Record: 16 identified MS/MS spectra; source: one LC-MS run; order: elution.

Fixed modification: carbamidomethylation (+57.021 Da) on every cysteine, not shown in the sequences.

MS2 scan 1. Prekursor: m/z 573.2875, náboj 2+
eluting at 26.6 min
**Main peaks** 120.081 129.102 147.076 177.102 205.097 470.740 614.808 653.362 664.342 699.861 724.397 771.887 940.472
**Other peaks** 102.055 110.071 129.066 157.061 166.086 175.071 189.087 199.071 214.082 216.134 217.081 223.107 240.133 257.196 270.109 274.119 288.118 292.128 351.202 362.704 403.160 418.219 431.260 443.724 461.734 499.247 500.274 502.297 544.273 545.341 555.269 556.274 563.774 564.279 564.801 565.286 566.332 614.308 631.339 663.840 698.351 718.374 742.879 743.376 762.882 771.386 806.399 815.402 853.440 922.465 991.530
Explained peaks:
y1	166.086
y2	223.107
y3	351.202
y5	566.332
y6	653.362
y7	724.397
y7++	362.704
y8	853.440
y9	940.472
y9++	470.740
y10++	544.273
b2	205.097
b3	292.128
b9	922.465
b9++	461.734
y8-H2O++	418.219
b3-H2O	274.119
b4-H2O	403.160
a2	177.102
prec-H2O++	563.774
int. SS-CO	147.076
int. SS-H2O	157.061
int. SS	175.071
int. SE-CO	189.087
int. SE-H2O	199.071
int. SK	216.134
int. SE	217.081
int. KK	257.196
int. SEA-H2O	270.109
int. SEA	288.118
int. SSKK	431.260
immonium E	102.055
immonium F	120.081
prec-H2O++ 13C	564.279
Peptide call: GFSEASSKKGF selected as M+1
Chance of being right: 99%
Elemental formula: C51H77N13O17 | Calculated mass: 1143.5560 Da | From protein: Epoxide hydrolase 1 (EPHX1, P07099) | Observed mass: 1144.560 Da (M+1 peak)

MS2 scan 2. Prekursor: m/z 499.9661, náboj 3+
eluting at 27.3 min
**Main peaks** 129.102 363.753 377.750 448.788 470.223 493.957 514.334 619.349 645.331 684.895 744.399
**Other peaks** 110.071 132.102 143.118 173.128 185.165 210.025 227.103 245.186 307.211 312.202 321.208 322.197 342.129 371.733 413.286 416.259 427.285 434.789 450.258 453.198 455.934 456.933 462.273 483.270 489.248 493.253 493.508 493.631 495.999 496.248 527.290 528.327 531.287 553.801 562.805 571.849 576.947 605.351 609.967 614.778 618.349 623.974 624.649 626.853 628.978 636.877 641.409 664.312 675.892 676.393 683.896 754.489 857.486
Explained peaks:
y1	132.102
y2	245.186
y9++	514.334
y10++	571.849
y12++	684.895
y12+++	456.933
b4	470.223
b9++	527.290
b11++	626.853
y12-H2O++	675.892
b4-NH3	453.198
b4-NH3++	227.103
prec-H2O+++	493.631
prec-NH3+++	493.957
int. PED	342.129
y12-H2O++ 13C	676.393
Peptide call: KPEDPTRKTKALL selected as M+1
Chance of being right: 99%
Elemental formula: C66H117N19O20 | Calculated mass: 1495.8722 Da | From protein: Dynamin-3 (DNM3, Q9UQ16) | Observed mass: 1496.876 Da (M+1 peak)
Likely also present: KRDKIIVNDRQL [z=3] - y3 416.259, b4 528.327, y4 531.287, b5 641.409, y5 645.331, y6 744.399, b6 754.489, y7 857.486

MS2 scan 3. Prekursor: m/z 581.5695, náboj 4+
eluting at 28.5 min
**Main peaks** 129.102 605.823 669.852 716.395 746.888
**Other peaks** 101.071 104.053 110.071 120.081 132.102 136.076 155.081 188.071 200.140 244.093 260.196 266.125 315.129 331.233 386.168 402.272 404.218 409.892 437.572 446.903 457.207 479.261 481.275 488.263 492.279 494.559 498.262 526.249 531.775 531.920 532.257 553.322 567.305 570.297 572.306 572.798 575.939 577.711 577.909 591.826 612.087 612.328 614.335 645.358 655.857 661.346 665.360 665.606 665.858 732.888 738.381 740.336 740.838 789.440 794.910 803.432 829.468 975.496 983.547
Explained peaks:
y1	132.102
y2	260.196
y3	331.233
y4	402.272
y6	645.358
y7	716.395
y8	829.468
y10	983.547
y10++	492.279
y12++	591.826
b10++	570.297
b11++	605.823
b11+++	404.218
b12++	669.852
b12+++	446.903
b13+++	479.261
b14++	746.888
b14+++	498.262
b15++	803.432
b12-NH3++	661.346
b14-NH3++	738.381
b15-NH3++	794.910
int. PG	155.081
int. AK	200.140
int. DQ	244.093
int. ADQ	315.129
int. ADQA	386.168
immonium Q	101.071
immonium H	110.071
Peptide call: KTRSSRHTQGAQPGLADQAAKL selected as M+2
Chance of being right: 99%
Elemental formula: C96H165N35O32 | Calculated mass: 2320.2360 Da | From protein: SRC kinase signaling inhibitor 1 (SRCIN1, Q9C0H9) | Observed mass: 2322.249 Da (M+2 peak)

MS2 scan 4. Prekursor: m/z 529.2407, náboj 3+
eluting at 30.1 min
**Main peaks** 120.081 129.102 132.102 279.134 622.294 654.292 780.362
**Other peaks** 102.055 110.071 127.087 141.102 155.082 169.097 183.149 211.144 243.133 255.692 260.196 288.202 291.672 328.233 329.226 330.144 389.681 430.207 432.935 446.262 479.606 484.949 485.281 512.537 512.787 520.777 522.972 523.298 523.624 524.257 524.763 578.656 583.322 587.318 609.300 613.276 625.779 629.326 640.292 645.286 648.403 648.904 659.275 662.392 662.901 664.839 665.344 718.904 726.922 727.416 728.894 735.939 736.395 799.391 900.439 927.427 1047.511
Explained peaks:
y2	279.134
y8	780.362
y9	927.427
b2	155.082
b4	430.207
b7	659.275
b7++	330.144
b13++	625.779
b14++	654.292
b14-H2O++	645.286
a2	127.087
immonium F	120.081
Peptide call: GPM[Oxidation]KGGN[Deamidated]FGGRSSGPY
Chance of being right: 85%
Could also be: anything else 15%
Elemental formula: C67H100N20O23S | Calculated mass: 1584.6991 Da | Observed mass: 1584.700 Da

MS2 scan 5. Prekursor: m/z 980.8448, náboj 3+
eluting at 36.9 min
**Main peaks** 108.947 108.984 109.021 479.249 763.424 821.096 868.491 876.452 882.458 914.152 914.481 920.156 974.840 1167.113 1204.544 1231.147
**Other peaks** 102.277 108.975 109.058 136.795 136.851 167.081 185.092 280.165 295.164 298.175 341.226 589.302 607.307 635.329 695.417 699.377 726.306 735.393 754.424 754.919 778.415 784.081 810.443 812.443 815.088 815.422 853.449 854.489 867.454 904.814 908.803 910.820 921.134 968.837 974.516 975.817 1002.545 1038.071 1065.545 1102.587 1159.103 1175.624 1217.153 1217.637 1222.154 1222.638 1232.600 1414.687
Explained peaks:
y2	295.164
y4	479.249
y5	607.307
y11	1204.544
y13	1414.687
y19++	1065.545
b3	341.226
b6	695.417
b7	810.443
b11++	635.329
b12++	699.377
b13++	763.424
b15++	868.491
b18++	1002.545
b19++	1038.071
b20++	1102.587
b21++	1167.113
b22++	1231.147
y5-H2O	589.302
b13-H2O++	754.424
prec-NH3+++	974.840
int. PS-H2O	167.081
int. PS	185.092
int. PSL-H2O	280.165
int. PSL	298.175
b13-H2O++ 13C	754.919
Peptide call: IARKPEDRSSEKKPLPGNAEEQPSLY selected as M+1
Chance of being right: 99%
Elemental formula: C127H207N37O43 | Calculated mass: 2938.5148 Da | From protein: Novel acetylcholine receptor chaperone (TMEM35A, Q53FP2) | Observed mass: 2939.513 Da (M+1 peak)

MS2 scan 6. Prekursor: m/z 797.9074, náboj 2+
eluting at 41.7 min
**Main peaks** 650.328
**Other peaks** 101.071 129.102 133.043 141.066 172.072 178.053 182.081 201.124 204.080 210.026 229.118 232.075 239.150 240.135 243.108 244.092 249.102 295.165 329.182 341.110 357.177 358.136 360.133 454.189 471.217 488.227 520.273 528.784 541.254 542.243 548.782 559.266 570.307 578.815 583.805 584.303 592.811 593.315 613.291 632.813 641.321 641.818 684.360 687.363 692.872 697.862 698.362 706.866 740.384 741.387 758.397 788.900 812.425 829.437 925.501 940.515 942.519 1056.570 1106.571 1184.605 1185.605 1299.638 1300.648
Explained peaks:
y1	182.081
y2	295.165
y11	1106.571
b2	232.075
b3	360.133
b4	488.227
b5	559.266
b6	687.363
b7	758.397
b8	829.437
b9	942.519
b10	1056.570
b10++	528.784
b12	1184.605
b12++	592.811
b13	1299.638
b13++	650.328
b14++	706.866
b5-H2O	541.254
b5-NH3	542.243
b7-H2O	740.384
b9-NH3	925.501
b10-NH3++	520.273
b11-NH3++	548.782
b12-H2O++	583.805
b12-NH3++	584.303
b13-H2O++	641.321
b13-NH3++	641.818
b14-H2O++	697.862
b14-NH3++	698.362
a1	133.043
a2	204.080
prec-NH3++	788.900
int. NG	172.072
int. DI-CO	201.124
int. DI	229.118
int. NGA	243.108
int. GAD	244.092
int. GADI	357.177
int. NGAD	358.136
immonium Q	101.071
b12++ 13C	593.315
b7-H2O 13C	741.387
b12 13C	1185.605
b13 13C	1300.648
Peptide call: CAQKAKAALNGADIY selected as M+1
Chance of being right: 99%
Elemental formula: C68H112N20O22S | Calculated mass: 1592.7981 Da | From protein: Heterogeneous nuclear ribonucleoprotein L-like (HNRNPLL, Q8WVV9) | Observed mass: 1593.800 Da (M+1 peak)

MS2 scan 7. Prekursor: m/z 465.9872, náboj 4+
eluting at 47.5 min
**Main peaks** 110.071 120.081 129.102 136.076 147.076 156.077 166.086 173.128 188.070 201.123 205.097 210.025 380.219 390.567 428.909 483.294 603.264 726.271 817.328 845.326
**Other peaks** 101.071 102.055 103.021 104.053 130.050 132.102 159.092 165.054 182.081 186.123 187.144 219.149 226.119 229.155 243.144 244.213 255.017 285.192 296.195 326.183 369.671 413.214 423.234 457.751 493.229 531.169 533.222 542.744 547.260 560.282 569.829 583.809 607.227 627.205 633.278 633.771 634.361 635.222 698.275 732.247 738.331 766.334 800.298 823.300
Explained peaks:
y1	182.081
y5	607.227
y7	823.300
y9++	533.222
y11++	633.278
b2	186.123
b3	285.192
b5	483.294
immonium H	110.071
immonium Y	136.076
Peptide call: GKVPTISINKTDGCHAY
Chance of being right: 98%
Elemental formula: C80H129N23O26S | Calculated mass: 1859.9200 Da | From protein: Adenylyl cyclase-associated protein 1 (CAP1, Q01518) | Observed mass: 1859.920 Da

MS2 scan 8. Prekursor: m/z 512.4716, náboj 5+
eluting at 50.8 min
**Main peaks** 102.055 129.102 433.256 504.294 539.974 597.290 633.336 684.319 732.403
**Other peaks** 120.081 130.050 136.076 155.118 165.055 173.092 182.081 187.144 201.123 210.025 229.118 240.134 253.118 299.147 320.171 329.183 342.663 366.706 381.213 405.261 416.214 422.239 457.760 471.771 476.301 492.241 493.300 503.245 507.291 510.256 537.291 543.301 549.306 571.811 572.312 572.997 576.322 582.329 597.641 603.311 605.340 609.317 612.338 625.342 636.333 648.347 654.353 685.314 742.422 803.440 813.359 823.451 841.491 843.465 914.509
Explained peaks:
y1	182.081
y2	253.118
y3	381.213
y4	510.256
y5	597.290
y5++	299.147
y6	684.319
y6++	342.663
y7	813.359
y17+++	609.317
b2	320.171
b3	433.256
b4	504.294
b5	633.336
b6	732.403
b6++	366.706
b7	803.440
b15++	823.451
b15+++	549.306
b16+++	582.329
b17+++	625.342
b18+++	654.353
y4-H2O	492.241
a3	405.261
a4	476.301
a5	605.340
int. AT	173.092
int. TV	201.123
int. EV	229.118
int. EKA	329.183
int. TGEK	416.214
immonium E	102.055
immonium Y	136.076
Peptide call: RYLAEVATGEKRATVVESSEKAY selected as M+1
Chance of being right: 99%
Elemental formula: C111H181N31O38 | Calculated mass: 2556.3184 Da | From protein: 14-3-3 protein gamma (YWHAG, P61981) | Observed mass: 2557.322 Da (M+1 peak)

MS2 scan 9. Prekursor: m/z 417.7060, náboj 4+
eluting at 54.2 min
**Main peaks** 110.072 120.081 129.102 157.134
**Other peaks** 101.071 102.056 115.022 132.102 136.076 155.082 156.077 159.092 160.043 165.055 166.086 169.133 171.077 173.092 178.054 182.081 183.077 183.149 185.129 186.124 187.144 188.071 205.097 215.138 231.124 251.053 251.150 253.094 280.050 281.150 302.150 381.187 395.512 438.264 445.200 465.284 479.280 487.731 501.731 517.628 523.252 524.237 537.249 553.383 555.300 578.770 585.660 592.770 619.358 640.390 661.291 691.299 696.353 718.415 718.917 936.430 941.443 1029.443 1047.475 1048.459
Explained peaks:
y1	182.081
y2	281.150
y6	691.299
y8	941.443
b2	185.129
a2	157.134
immonium E	102.056
immonium H	110.072
immonium F	120.081
immonium Y	136.076
Peptide call: AIEAGFHHIDSAHVY selected as M+1
Chance of being right: 90%
Elemental formula: C76H107N21O22 | Calculated mass: 1665.7900 Da | From protein: Aldo-keto reductase family 1 member C2 (AKR1C2, P52895) | Observed mass: 1666.795 Da (M+1 peak)

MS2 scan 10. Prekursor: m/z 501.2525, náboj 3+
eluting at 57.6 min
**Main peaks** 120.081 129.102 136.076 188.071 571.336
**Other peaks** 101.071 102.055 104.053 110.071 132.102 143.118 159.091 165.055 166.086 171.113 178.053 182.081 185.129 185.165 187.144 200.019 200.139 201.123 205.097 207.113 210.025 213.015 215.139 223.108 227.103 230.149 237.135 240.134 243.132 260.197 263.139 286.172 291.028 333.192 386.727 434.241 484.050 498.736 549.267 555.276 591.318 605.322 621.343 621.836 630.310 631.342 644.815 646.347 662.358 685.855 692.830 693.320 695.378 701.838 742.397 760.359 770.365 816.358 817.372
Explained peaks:
y1	205.097
y4	571.336
y4++	286.172
y6	742.397
b5	630.310
b7	816.358
y11-NH3++	692.830
immonium E	102.055
immonium M	104.053
immonium W	159.091
Peptide call: VNRMEEGNPRLW selected as M+1
Chance of being right: 85%
Could also be: anything else 15%
Elemental formula: C64H101N21O19S | Calculated mass: 1499.7303 Da | From protein: Serine incorporator 3 (SERINC3, Q13530) | Observed mass: 1500.736 Da (M+1 peak)

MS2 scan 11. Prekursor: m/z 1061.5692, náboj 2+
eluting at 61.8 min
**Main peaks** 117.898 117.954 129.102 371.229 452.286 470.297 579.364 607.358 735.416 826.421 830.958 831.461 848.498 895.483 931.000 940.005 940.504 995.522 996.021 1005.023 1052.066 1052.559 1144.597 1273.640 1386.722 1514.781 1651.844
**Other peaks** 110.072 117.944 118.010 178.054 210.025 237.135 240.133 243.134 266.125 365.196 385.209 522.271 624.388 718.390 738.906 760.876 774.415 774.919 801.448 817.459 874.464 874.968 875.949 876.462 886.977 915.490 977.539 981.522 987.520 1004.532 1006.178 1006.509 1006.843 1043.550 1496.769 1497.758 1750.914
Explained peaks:
y7	801.448
y8	915.490
y9	1043.550
y9++	522.271
y10	1144.597
y11	1273.640
y12	1386.722
y13	1514.781
y14	1651.844
y14++	826.421
y15	1750.914
y15++	875.949
y16++	940.005
y17++	1004.532
b2	243.134
b3	371.229
b4	470.297
b5	607.358
b6	735.416
b7	848.498
b8	977.539
b12++	738.906
b13++	774.415
b14++	830.958
b15++	895.483
b16++	931.000
b17++	995.522
y13-H2O	1496.769
y13-NH3	1497.758
y17-NH3++	996.021
b4-H2O	452.286
b6-NH3	718.390
b15-NH3++	886.977
a5	579.364
prec-H2O++	1052.066
prec-NH3++	1052.559
int. VH	237.135
int. HQ	266.125
int. VHQ	365.196
int. ALEA	385.209
immonium H	110.072
b13++ 13C	774.919
b14++ 13C	831.461
y16++ 13C	940.504
Peptide call: IEKVHQLETQNRALEAEL selected as M+1
Chance of being right: 99%
Elemental formula: C91H153N27O31 | Calculated mass: 2120.1226 Da | From protein: Alpha-internexin (INA, Q16352) | Observed mass: 2121.124 Da (M+1 peak)

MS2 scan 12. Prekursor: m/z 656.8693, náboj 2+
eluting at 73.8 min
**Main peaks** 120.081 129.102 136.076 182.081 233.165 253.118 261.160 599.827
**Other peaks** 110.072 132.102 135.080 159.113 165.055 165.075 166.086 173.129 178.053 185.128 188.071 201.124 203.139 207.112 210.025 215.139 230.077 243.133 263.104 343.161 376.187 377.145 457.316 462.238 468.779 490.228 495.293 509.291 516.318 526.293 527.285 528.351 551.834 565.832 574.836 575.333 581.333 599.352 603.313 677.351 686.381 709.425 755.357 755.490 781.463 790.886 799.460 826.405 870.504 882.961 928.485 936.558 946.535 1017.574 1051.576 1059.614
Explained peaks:
y1	182.081
y2	253.118
y5	581.333
y6	709.425
y8	936.558
y8++	468.779
y9	1051.576
y9++	526.293
y10++	599.827
b2	261.160
b3	376.187
b4	490.228
b5	603.313
b8	946.535
b9	1059.614
b10++	565.832
a2	233.165
a4	462.238
int. SI-CO	173.129
int. IA	185.128
int. SI	201.124
int. DN	230.077
int. FD	263.104
int. DNL	343.161
int. FDN	377.145
int. LKKS	457.316
immonium F	120.081
immonium Y	136.076
Peptide call: IFDNLKKSIAY selected as M+1
Chance of being right: 99%
Elemental formula: C62H98N14O17 | Calculated mass: 1310.7234 Da | Observed mass: 1311.724 Da (M+1 peak)

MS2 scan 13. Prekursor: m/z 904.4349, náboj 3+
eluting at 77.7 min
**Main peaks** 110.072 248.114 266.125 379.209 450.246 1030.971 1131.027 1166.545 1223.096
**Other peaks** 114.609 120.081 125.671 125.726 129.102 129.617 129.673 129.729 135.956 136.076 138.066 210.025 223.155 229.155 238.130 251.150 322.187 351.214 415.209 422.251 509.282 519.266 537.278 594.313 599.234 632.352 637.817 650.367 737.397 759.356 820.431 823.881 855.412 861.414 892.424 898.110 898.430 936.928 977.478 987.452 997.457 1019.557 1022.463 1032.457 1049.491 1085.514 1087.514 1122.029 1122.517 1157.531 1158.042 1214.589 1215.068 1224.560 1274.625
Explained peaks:
y9	1274.625
y9++	637.817
y11++	759.356
y12++	823.881
y14++	936.928
y15++	987.452
y16++	1030.971
y17++	1087.514
y18++	1131.027
y19++	1166.545
y20++	1223.096
y21+++	861.414
b3	266.125
b4	379.209
b5	450.246
b6	537.278
b7	650.367
b8	737.397
y7-NH3	997.457
y16-NH3++	1022.463
y18-H2O++	1122.029
y19-H2O++	1157.531
y19-NH3++	1158.042
b3-H2O	248.114
b6-H2O	519.266
b7-H2O	632.352
b9-H2O	820.431
a3	238.130
a4	351.214
a5	422.251
a6	509.282
prec-NH3+++	898.430
int. HL-CO	223.155
int. HL	251.150
int. AHL	322.187
int. PEEQD	599.234
immonium H	110.072
immonium F	120.081
immonium Y	136.076
Peptide call: GAHLASISTPEEQDFINNRYREY selected as M+1
Chance of being right: 99%
Elemental formula: C118H176N34O40 | Calculated mass: 2709.2783 Da | From protein: Brevican core protein (BCAN, Q96GW7) | Observed mass: 2710.283 Da (M+1 peak)

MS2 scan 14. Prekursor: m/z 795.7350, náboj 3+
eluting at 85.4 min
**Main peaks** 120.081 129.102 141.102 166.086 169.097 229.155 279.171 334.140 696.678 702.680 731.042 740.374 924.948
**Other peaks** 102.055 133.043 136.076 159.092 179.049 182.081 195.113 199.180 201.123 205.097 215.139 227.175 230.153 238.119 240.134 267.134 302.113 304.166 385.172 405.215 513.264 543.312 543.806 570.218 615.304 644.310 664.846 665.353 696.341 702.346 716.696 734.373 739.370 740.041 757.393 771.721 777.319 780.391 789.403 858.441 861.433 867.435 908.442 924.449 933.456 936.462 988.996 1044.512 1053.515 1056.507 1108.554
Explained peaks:
y1	166.086
y2	279.171
y7	908.442
b2	169.097
b4	385.172
b5	513.264
b6	644.310
b7	757.393
b8	858.441
b12++	664.846
b16++	924.449
b3-H2O	238.119
b7-NH3	740.374
b18-NH3++	1044.512
a2	141.102
immonium E	102.055
immonium F	120.081
b12++ 13C	665.353
b16++ 13C	924.948
Peptide call: APSEKMITKVQDFQEDKELF selected as M+2
Chance of being right: 95%
Elemental formula: C106H167N25O35S | Calculated mass: 2382.1777 Da | From protein: Phytanoyl-CoA dioxygenase, peroxisomal (PHYH, O14832) | Observed mass: 2384.183 Da (M+2 peak)

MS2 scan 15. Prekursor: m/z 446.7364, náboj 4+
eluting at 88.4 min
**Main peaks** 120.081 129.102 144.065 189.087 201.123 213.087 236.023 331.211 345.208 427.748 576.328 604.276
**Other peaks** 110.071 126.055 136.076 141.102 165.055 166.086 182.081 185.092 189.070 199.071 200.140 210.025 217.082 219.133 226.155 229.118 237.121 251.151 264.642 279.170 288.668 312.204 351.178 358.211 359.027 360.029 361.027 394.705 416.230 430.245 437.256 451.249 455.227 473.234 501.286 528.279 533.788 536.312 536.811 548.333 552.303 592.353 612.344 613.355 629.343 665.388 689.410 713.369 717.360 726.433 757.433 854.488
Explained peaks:
y1	166.086
y2	279.170
y3	416.230
y5	629.343
y6	757.433
y7	854.488
y7++	427.748
y9++	533.788
b2	217.082
b5	473.234
b5++	237.121
b6	604.276
b7	717.360
b2-H2O	199.071
b5-H2O	455.227
a2	189.087
int. NVH	351.178
int. TAKG	358.211
int. KGML	430.245
int. PKNVH	576.328
int. PKNVHI	689.410
immonium H	110.071
immonium F	120.081
Peptide call: DTAKGMLPDPKNVHIF selected as M+1
Chance of being right: 99%
Elemental formula: C80H127N21O23S | Calculated mass: 1781.9134 Da | From protein: ADP/ATP translocase 1 (SLC25A4, P12235) | Observed mass: 1782.916 Da (M+1 peak)

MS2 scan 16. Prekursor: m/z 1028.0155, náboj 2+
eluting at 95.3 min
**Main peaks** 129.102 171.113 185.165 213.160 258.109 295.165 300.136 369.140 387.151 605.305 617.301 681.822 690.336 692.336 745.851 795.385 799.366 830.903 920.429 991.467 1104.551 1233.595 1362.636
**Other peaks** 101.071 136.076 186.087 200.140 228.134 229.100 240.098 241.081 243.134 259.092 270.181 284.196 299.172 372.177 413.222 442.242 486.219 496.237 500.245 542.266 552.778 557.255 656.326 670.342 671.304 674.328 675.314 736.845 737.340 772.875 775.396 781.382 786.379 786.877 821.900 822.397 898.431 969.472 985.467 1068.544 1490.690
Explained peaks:
y2	295.165
b4	442.242
b5	605.305
b6	692.336
b8	920.429
b9	991.467
b9++	496.237
b10	1104.551
b10++	552.778
b11	1233.595
b11++	617.301
b12	1362.636
b12++	681.822
b13	1490.690
b13++	745.851
b14++	795.385
b15++	830.903
b6-H2O	674.328
b6-NH3	675.314
b13-H2O++	736.845
b13-NH3++	737.340
b14-H2O++	786.379
b14-NH3++	786.877
b15-H2O++	821.900
b15-NH3++	822.397
int. VA	171.113
int. VI-CO	185.165
int. QG	186.087
int. QV-CO	200.140
int. VI	213.160
int. QV	228.134
int. PM	229.100
int. EQ-H2O	240.098
int. EE-H2O	241.081
int. IE	243.134
int. EQ	258.109
int. EE	259.092
int. VAV	270.181
int. AVI	284.196
int. QVA	299.172
int. PMA	300.136
int. EEQ-H2O	369.140
int. IEE	372.177
int. EEQ	387.151
int. PMAI	413.222
int. EEQV	486.219
int. PMAIE	542.266
int. PMAIEE	671.304
immonium Q	101.071
immonium Y	136.076
Peptide call: KQGQYSPMAIEEQVAVIY selected as M+1
Chance of being right: 99%
Elemental formula: C92H144N22O29S | Calculated mass: 2053.0190 Da | From protein: ATP synthase F(1) complex subunit alpha, mitochondrial (ATP5F1A, P25705) | Observed mass: 2054.016 Da (M+1 peak)

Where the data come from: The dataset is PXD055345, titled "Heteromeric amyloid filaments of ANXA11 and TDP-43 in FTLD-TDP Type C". The origin of the sample is Homo sapiens. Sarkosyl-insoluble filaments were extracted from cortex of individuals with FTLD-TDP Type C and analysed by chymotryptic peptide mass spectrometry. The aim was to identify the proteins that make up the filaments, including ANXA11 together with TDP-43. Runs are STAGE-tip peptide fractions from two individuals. Proteins were proteolysed with chymotrypsin. The peptide ions were fragmented by HCD; the mass spectrometer was Q Exactive Plus.